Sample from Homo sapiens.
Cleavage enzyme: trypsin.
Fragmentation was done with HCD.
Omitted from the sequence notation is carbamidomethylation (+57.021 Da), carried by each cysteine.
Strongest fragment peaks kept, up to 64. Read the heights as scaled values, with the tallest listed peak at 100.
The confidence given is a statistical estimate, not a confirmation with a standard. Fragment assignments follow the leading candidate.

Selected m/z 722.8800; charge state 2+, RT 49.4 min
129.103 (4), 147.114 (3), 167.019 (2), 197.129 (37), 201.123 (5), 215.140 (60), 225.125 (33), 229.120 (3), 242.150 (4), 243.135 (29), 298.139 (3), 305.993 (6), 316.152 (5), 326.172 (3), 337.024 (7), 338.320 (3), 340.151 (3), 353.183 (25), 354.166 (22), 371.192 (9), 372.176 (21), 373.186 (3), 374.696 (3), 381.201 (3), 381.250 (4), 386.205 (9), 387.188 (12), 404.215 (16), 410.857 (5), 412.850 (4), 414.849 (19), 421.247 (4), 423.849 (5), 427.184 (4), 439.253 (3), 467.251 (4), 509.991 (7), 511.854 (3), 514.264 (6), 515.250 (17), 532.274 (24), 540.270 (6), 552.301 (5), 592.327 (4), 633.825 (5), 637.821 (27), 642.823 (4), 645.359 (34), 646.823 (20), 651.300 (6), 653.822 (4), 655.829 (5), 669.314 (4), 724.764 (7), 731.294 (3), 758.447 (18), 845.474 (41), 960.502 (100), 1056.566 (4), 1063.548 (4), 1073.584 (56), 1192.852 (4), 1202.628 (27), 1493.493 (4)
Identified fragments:
129.103 y1-18
147.114 y1
201.123 internal-SL
215.140 a2
225.125 b2-18
229.120 internal-ID
242.150 internal-LQ
243.135 b2
298.139 internal-IDS-18
316.152 internal-IDS
354.166 b3-18
372.176 b3
386.205 y3-18
387.188 y3-17
404.215 y3
467.251 b4-18
514.264 y4-18
515.250 y4-17
532.274 y4
645.359 y5
669.314 b6-18
758.447 y6
845.474 y7
960.502 y8
1056.566 y9-17
1073.584 y9
1202.628 y10
Putative peptide: ELQ(+0.98)IDSLLQQEK (high, 90%)
Mods: deamidation on Q3; Backbone bonds with an ion: 9 of 11; Species: Homo sapiens; Neutral mass: 1443.745 Da